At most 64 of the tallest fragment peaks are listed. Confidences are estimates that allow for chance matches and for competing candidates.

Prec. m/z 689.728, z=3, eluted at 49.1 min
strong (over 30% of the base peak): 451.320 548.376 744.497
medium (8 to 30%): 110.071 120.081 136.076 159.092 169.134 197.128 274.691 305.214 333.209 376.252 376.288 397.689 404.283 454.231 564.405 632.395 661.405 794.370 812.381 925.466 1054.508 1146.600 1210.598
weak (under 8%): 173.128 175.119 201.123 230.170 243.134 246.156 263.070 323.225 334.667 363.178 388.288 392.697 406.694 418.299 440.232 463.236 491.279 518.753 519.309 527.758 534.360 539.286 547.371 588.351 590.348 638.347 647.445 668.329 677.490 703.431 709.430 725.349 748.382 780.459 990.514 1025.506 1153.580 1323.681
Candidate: [TMTpro]-SM[Oxidation]EGSIEVGIPVPK[TMTpro]
P(correct): 0.99
Also possible: none
Modifications: a TMTpro tag on the N-terminus, oxidation on M2 and a TMTpro tag on K14
Molecular formula: C79[13C]14H157N17[15N]4O28S
Theoretical neutral mass: 2066.1579 Da
Matched intensity: 58%
Bond coverage: 12 of 13
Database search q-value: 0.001
Taxon: Mus musculus
Termini: one end was not made by the enzyme
Order not shown by the fragments: S1-M2
Peak assignments: 169.134 = internal PV-CO; 173.128 = internal SI-CO; 197.128 = internal PV; 201.123 = internal SI; 243.134 = internal IE; 274.691 = y2++; 305.214 = cleaved tag; 451.320 = y1+; 539.286 = b2+; 548.376 = y2+; 647.445 = y3+; 668.329 = b3+; 725.349 = b4+; 744.497 = y4+; 748.382 = b5-CH4SO+; 794.370 = b5-H2O+; 812.381 = b5+; 925.466 = b6+; 990.514 = b7-CH4SO+; 1054.508 = b7+; 1146.600 = b9-CH4SO+; 1153.580 = b8+; 1210.598 = b9+; 1323.681 = b10+

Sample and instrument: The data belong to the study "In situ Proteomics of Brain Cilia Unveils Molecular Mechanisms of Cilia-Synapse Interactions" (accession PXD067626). The specimen is from Mus musculus. Recorded for this sample: extract: streptavidin-enriched biotinylated proteins; fraction: fraction 5. Cleaved with trypsin. Frag. method: HCD.